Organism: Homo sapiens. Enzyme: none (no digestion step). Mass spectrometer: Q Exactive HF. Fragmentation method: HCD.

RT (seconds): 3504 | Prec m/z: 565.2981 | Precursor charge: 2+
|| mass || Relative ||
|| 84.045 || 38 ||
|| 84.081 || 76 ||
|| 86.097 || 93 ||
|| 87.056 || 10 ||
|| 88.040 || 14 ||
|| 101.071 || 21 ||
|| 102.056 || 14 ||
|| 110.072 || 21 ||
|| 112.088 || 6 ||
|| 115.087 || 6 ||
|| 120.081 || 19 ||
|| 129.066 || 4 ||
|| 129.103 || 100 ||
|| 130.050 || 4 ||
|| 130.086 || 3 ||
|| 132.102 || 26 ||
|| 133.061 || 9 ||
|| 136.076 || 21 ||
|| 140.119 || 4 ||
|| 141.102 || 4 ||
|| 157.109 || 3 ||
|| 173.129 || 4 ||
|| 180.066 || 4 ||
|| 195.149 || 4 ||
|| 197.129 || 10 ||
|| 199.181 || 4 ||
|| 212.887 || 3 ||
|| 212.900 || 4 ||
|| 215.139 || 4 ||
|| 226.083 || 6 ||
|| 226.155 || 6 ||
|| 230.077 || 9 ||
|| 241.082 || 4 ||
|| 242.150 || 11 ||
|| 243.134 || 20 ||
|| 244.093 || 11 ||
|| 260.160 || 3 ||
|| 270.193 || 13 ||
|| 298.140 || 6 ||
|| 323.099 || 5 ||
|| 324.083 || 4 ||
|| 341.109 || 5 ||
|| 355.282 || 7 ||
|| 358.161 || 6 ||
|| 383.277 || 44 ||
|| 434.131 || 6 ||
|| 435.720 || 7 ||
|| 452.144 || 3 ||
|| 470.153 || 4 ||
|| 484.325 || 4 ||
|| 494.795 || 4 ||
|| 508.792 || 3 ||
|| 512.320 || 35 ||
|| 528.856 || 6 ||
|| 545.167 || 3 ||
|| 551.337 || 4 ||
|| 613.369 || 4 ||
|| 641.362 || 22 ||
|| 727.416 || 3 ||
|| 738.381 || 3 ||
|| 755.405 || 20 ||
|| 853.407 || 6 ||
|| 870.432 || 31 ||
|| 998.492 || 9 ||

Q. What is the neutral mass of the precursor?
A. Subtract 1.00728 from the m/z and multiply the result by 2: 1128.582 Da.

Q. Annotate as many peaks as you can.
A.
* 132.102 = y1 +L
* 260.160 = y2 +Q
* 270.193 = b2 +RL
* 383.277 = b3 +L
* 512.320 = b4 +E
* 641.362 = b5 +E
* 755.405 = b6 +N
* 870.432 = b7 +D
* 435.720 = b7(2+)
* 998.492 = b8 +Q
* 242.150 = y2-18
* 243.134 = y2-17
* 358.161 = y3-17
* 738.381 = b6-17
* 853.407 = b7-17
* 355.282 = a3
* 484.325 = a4
* 613.369 = a5
* 727.416 = a6
* 84.045 = imm E-18
* 86.097 = imm L/I
* 87.056 = imm N
* 88.040 = imm D
* 101.071 = imm Q
* 102.056 = imm E
* 112.088 = imm R-17

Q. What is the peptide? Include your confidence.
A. RLLEENDQL (confidence 0.99)

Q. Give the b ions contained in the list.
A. b2, b3, b4, b5, b6, b7 and b8.

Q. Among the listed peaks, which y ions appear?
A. y1 and y2.